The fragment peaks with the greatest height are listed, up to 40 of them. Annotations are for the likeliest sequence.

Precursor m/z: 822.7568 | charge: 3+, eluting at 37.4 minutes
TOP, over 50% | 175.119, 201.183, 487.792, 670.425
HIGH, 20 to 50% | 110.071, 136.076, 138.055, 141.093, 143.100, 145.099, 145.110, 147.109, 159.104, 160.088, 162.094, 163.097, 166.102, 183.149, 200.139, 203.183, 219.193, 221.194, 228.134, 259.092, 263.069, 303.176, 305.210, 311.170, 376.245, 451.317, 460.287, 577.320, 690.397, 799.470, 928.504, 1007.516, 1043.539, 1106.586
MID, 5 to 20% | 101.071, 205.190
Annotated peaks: 110.071 is immonium H, 175.119 is y1, 200.139 is a2, 228.134 is b2, 311.170 is b3-H2O, 460.287 is y4, 670.425 is y6, 799.470 is y7, 928.504 is y8, 1007.516 is b9, 1043.539 is y9, 1106.586 is b10
Candidate: NLTIVHAEEVVAM[+15.9949]DEEPITAIR (fairly high)
PTMs: oxidation on M13
Theoretical neutral mass: 2465.2472 Da
Mass error: +0.6 ppm
Matched intensity: 35%
Backbone bonds with an ion: 9 of 21
Source protein: Phosphate acyltransferase (plsX, B0JXE3)
Protein positions: 46-67
Taxon: Microcystis aeruginosa
Neutral mass: 2465.249 Da
Order taken from the database: N1-L2, T3-E9, V11-M13, P17-I18, T19-I21

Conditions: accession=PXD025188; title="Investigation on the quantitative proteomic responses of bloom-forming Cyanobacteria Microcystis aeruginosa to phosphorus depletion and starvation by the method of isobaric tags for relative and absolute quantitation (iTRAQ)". The sample originates from Microcystis aeruginosa. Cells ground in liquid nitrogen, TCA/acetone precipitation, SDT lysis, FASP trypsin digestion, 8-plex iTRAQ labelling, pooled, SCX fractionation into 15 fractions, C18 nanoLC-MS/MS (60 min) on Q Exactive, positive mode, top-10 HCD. Experimental condition: strain: FACHB-905; material: cells; medium: BG-11 with varied phosphorus; time: 7 days; mixed conditions: phosphorus 5.4 mg/L (2 replicates), 0.054 mg/L (3 replicates), 0 mg/L (3 replicates); fraction: SCX fraction 8. For digestion, trypsin was used. The spectra come from Q Exactive HF, and fragmentation was by HCD.